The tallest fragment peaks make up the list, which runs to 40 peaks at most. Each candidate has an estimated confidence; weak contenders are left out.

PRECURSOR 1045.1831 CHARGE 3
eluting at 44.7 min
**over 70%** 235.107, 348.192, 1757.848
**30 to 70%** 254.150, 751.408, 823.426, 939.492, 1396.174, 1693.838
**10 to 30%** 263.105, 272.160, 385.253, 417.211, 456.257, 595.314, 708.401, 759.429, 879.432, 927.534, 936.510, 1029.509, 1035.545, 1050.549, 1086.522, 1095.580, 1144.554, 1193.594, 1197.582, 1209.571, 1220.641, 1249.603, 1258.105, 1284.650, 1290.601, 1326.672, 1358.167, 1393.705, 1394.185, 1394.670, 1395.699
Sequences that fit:
* AYLASLETLDNGKPFNDSFNIDLSM[Oxidation]TIK (0.90)
PTMs: oxidation on M25
Mass error: -1.6 ppm
Matched intensity: 60%
Observed mass: 3132.527 Da
Residues the ladder does not order: A1-Y2, S5-L6, T8-L9, D10-K13, P14-D17, S18-F19, S24-K28
Ions assigned:
235.107: b2+
254.150: internal LAS-H2O
272.160: internal LAS
348.192: b3+
595.314: y5+
708.401: y6+
759.429: y7-CH4SO+
823.426: y7+
879.432: y15++
936.510: y8+
1050.549: y9+
1086.522: y19++
1193.594: y21++
1249.603: y22-NH3++
1258.105: y22++
1284.650: y11+
1358.167: y24++
1393.705: y25++
1693.838: y15-CH4SO+
1757.848: y15+

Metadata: Origin (species): Pocillopora acuta. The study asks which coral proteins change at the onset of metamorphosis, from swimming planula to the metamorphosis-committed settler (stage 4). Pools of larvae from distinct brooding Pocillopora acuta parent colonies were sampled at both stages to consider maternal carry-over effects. Sample details: material: whole larvae (pool of 10); time: stage 4 settler. Protease used: trypsin. For these measurements the instrument was Q Exactive HF and fragmentation was done by HCD.